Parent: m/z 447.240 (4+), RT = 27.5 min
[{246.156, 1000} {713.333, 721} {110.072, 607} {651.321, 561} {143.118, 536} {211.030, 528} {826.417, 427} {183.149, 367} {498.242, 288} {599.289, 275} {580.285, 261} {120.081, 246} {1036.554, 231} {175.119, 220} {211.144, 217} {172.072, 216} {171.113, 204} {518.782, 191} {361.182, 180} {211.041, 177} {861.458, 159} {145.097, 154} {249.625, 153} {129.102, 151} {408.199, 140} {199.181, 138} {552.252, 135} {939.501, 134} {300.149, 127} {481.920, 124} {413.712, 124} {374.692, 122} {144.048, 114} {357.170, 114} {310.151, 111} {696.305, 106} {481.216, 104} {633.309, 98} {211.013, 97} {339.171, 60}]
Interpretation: VATAHGNVPLLNTHDAR
Confidence: 0.99
Chemical formula: C76H124N26O24 | Theoretical neutral mass: 1784.9282 Da | Cleavages seen: 12 of 16 | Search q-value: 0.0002 | Order taken from the database: V1-A2, T3-A4, H5-N7
Peak identities: 110.072 (immonium H); 143.118 (a2); 171.113 (b2); 172.072 (int. GN); 175.119 (y1); 183.149 (int. PL-CO); 211.144 (int. PL); 246.156 (y2); 249.625 (y4^2+); 300.149 (y5^2+); 310.151 (int. TAH); 357.170 (y6^2+); 361.182 (y3); 408.199 (int. HGNV); 413.712 (y7^2+); 481.216 (y4-NH3); 481.920 (y13^3+); 498.242 (y4); 518.782 (y9^2+); 599.289 (y5); 633.309 (b7-H2O); 651.321 (b7); 696.305 (y6-NH3); 713.333 (y6); 826.417 (y7); 939.501 (y8); 1036.554 (y9)

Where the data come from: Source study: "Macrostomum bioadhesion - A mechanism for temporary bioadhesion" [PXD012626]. The sample material stems from Macrostomum lignano. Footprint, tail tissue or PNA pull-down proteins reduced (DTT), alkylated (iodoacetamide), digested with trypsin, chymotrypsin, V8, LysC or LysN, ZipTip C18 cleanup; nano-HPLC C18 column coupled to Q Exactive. Recorded for this sample: strain: DV1; material: tail tissue; extract: deglycosylated. The proteins were cleaved with trypsin. Instrument used: Q Exactive. Fragmentation used: HCD.